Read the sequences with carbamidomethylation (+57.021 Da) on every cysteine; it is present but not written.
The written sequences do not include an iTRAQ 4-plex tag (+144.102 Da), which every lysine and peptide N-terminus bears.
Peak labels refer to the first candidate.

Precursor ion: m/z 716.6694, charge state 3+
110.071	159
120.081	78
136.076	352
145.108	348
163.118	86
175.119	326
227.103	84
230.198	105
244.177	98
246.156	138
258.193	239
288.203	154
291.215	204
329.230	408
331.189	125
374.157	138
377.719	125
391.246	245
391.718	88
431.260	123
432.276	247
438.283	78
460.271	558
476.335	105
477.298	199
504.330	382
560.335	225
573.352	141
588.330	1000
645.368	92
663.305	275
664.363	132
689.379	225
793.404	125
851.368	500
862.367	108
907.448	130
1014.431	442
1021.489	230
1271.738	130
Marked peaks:
y8	851.368
y9	1014.431
b3	504.330
imm(Y)	136.076
tag ion	145.108
y1	175.119
y6	663.305
b2	391.246
b7	1021.489
b4	664.363
b6	907.448
b5	793.404
a3	476.335
b1	244.177
imm(F)	120.081
Sequence: VFICENNLYGMGTSNER [very high]
Modified residues: only the fixed ones | Matched intensity: 42% | Backbone bonds with an ion: 11 of 16 | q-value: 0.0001 | Organism: Mus musculus | Neutral mass: 2146.986 Da | Specificity: one end was not made by the enzyme

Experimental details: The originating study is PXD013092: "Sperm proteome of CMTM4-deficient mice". Species sampled: Mus musculus. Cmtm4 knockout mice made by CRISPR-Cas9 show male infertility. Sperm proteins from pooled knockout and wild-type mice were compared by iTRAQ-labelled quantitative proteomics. Sample details: material: sperm; itraq mix: Cmtm4 knockout and wild type. Proteins were cut into peptides with trypsin. Note that the instrument was Q Exactive.